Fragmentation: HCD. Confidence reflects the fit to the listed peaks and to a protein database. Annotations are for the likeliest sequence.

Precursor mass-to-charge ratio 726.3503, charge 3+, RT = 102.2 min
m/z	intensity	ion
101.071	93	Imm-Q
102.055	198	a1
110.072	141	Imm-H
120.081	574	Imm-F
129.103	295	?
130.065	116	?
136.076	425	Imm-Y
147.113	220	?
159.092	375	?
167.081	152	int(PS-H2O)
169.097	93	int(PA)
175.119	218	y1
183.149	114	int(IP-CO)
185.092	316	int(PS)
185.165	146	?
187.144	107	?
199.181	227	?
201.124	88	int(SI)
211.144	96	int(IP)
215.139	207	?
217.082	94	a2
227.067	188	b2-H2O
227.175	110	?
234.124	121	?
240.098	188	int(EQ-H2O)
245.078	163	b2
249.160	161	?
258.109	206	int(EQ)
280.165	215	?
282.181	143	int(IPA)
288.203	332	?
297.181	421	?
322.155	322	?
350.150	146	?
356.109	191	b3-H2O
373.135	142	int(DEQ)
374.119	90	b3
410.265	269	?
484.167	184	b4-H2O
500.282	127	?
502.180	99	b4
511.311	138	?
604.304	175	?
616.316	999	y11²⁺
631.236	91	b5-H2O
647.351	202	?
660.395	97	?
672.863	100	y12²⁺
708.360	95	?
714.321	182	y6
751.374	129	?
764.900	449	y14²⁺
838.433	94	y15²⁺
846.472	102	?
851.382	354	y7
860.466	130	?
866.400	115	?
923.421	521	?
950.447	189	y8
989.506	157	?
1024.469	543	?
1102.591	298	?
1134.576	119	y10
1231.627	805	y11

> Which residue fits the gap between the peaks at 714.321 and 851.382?
The step is 137.061; histidine (H) has residue mass 137.059 and matches it.

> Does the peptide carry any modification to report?
No, there is none to report.

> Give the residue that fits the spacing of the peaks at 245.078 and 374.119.
Delta = 129.041; match: glutamate (E) (residue mass 129.043).

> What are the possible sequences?
EDEQFPSIPALVHSYMTGR (prob. 0.99)